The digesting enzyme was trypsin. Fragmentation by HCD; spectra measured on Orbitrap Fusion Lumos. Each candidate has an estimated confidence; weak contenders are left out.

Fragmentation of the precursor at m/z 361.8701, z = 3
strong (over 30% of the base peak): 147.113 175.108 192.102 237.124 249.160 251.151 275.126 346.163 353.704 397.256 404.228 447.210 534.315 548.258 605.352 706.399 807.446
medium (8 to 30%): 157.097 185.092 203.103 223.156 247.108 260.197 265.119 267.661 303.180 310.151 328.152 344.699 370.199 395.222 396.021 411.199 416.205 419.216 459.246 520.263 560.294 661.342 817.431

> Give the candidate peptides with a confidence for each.
LYTTAHHLK
Confidence in the match: confident

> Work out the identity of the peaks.
  147.113 y1
  175.108 int TT-CO
  185.092 int TT-H2O
  203.103 int TT
  223.156 int HL-CO
  237.124 int YT-CO
  247.108 int YT-H2O
  249.160 a2
  251.151 int HL
  260.197 y2
  265.119 int YT
  267.661 y4^2+
  275.126 int HH
  303.180 y5^2+
  310.151 int TAH
  344.699 y6-H2O^2+
  346.163 int AHH
  353.704 y6^2+
  395.222 y7-H2O^2+
  397.256 y3
  404.228 y7^2+
  411.199 int TTAH
  447.210 int TAHH
  459.246 int AHHL
  534.315 y4
  605.352 y5
  706.399 y6
  807.446 y7

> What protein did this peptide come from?
Zinc finger protein 143 (ZNF143, P52747, Homo sapiens), residues 247 to 255 (shared; other genes: 5).